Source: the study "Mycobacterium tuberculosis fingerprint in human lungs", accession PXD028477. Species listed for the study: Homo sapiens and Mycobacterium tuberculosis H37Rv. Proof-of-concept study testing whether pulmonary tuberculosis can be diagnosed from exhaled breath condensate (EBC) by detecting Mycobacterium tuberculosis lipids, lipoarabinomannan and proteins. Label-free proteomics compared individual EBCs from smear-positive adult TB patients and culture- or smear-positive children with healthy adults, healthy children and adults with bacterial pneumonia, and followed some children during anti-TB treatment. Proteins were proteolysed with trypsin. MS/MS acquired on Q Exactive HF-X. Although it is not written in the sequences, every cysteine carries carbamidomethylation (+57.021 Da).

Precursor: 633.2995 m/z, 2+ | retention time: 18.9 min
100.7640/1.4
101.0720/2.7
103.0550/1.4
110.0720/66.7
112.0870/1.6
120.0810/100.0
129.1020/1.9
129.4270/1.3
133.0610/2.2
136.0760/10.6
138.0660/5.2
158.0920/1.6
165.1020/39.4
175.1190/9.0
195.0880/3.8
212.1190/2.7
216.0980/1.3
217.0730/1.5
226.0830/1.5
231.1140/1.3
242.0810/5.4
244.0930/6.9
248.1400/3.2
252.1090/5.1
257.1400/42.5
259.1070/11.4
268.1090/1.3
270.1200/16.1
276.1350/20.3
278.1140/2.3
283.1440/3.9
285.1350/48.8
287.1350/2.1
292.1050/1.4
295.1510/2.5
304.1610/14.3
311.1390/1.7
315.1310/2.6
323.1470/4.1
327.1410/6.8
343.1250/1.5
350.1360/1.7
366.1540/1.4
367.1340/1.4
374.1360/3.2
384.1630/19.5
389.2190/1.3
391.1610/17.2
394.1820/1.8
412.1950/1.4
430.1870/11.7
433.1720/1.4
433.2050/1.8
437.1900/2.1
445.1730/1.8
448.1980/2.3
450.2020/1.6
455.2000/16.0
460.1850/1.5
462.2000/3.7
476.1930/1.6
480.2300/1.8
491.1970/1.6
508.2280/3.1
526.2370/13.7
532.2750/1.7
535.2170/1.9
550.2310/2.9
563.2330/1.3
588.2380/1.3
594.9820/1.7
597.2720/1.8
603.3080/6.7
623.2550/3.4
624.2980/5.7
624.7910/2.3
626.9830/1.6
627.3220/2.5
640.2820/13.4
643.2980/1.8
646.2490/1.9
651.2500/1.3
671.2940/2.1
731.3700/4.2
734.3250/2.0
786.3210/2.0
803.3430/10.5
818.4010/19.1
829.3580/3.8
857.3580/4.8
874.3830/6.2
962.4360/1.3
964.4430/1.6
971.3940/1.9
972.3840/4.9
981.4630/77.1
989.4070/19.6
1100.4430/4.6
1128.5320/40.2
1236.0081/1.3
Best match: HFYSQAVEER (prob. 99%)
Modifications: none
Mass error: +0.6 ppm
Share of listed intensity explained: 58%
Cleavages seen: 9 of 9
Species: Mycobacterium tuberculosis
Order not fixed by the main ion series: none
Annotated peaks:
101.0720: Imm-Q
110.0720: Imm-H
112.0870: Imm-R-NH3
120.0810: Imm-F
136.0760: Imm-Y
158.0920: y1-NH3+
175.1190: y1+
216.0980: int. SQ
257.1400: a2+
283.1440: int. FY-CO
285.1350: b2+
287.1350: y2-NH3+
304.1610: y2+
311.1390: int. FY
430.1870: b3-H2O+
433.2050: y3+
448.1980: b3+
450.2020: int. YSQA
532.2750: y4+
603.3080: y5+
624.2980: precursor-H2O++
624.7910: precursor-NH3++
731.3700: y6+
734.3250: b6+
818.4010: y7+
962.4360: b8+
964.4430: y8-NH3+
981.4630: y8+
1128.5320: y9+